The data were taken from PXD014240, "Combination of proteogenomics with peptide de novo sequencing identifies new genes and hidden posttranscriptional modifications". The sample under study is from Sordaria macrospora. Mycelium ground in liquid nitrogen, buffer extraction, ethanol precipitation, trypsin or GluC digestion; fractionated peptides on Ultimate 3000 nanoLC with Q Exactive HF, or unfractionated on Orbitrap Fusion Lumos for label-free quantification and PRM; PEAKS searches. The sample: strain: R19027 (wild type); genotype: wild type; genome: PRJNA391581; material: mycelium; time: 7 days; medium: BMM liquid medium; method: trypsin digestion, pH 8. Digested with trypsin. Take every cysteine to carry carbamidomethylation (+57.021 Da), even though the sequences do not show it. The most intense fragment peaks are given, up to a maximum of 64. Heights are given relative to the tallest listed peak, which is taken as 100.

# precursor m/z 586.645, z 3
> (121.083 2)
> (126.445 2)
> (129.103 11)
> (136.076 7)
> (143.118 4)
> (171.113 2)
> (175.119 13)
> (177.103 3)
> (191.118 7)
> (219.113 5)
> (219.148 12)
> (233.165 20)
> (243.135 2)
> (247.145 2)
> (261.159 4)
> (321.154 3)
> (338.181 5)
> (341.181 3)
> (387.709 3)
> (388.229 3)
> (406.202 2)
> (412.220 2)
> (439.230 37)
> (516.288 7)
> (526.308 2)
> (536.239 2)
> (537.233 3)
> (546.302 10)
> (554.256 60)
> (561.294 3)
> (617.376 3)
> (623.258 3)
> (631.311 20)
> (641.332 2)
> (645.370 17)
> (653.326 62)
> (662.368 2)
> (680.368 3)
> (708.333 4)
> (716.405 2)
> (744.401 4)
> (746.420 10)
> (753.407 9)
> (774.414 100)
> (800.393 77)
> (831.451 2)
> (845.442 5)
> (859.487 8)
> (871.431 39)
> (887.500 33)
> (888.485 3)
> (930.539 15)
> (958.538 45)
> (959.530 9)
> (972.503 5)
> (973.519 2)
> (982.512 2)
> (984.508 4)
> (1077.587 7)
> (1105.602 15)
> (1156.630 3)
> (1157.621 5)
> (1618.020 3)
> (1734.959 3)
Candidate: LREFVELAFVDTYR
Estimated probability: 0.99
Molecular formula: C82H124N20O23
Calculated mass: 1756.9148 Da
Explained intensity: 77%
Cleavages seen: 10 of 13
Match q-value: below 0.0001
Protein: asparagine--tRNA ligase (SMACR_02218, A0A8S8ZUV0)
Residues: 278-291
Species: Sordaria macrospora
Residues the ladder does not order: L1-F4
What each peak is: 136.076 -> Y immonium; 175.119 -> y1; 191.118 -> b3-H2O^2; 219.113 -> int(AF); 219.148 -> int(FV-CO); 243.135 -> int(EL); 247.145 -> int(FV); 321.154 -> y2-NH3; 338.181 -> y2; 387.709 -> b6^2; 439.230 -> y3; 537.233 -> y4-NH3; 546.302 -> b4; 554.256 -> y4; 617.376 -> a5; 645.370 -> b5; 653.326 -> y5; 746.420 -> a6; 774.414 -> b6; 800.393 -> y6; 871.431 -> y7; 887.500 -> b7; 930.539 -> a8; 958.538 -> b8; 984.508 -> y8; 1105.602 -> b9